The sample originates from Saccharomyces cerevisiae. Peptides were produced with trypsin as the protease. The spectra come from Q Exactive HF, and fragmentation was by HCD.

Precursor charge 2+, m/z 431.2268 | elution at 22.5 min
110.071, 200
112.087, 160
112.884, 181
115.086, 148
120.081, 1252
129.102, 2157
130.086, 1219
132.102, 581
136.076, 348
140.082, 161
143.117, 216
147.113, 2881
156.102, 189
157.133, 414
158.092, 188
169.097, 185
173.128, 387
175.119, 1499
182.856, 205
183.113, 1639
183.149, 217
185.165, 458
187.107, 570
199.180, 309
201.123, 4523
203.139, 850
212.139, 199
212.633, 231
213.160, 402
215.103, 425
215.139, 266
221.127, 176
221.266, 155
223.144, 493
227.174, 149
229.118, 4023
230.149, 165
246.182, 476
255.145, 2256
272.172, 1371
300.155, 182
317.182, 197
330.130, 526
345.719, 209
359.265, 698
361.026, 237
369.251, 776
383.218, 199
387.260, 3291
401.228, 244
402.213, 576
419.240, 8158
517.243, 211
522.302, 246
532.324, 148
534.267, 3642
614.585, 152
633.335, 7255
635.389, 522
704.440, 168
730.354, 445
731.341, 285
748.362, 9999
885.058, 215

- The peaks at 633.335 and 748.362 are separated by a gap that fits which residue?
  Gap of 115.027 observed, consistent with residue mass 115.027 for aspartate (D).

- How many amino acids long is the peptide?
  7 amino acid residues.

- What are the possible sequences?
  {"IDVDFPR": "firm"}

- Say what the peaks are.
  * 112.087 = imm(R-NH3)
* 120.081 = imm(F)
* 158.092 = y(1)-NH3+
* 175.119 = y(1)+
* 187.107 = int. DV-CO
* 201.123 = a(2)+
* 215.103 = int. DV
* 229.118 = b(2)+
* 255.145 = y(2)-NH3+
* 272.172 = y(2)+
* 330.130 = int. DVD
* 401.228 = y(3)-H2O+
* 402.213 = y(3)-NH3+
* 419.240 = y(3)+
* 517.243 = y(4)-NH3+
* 534.267 = y(4)+
* 633.335 = y(5)+
* 730.354 = y(6)-H2O+
* 731.341 = y(6)-NH3+
* 748.362 = y(6)+

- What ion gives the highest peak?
  mz=748.362; ion=y(6)+; description=the last 6 residues (DVDFPR), charge 1+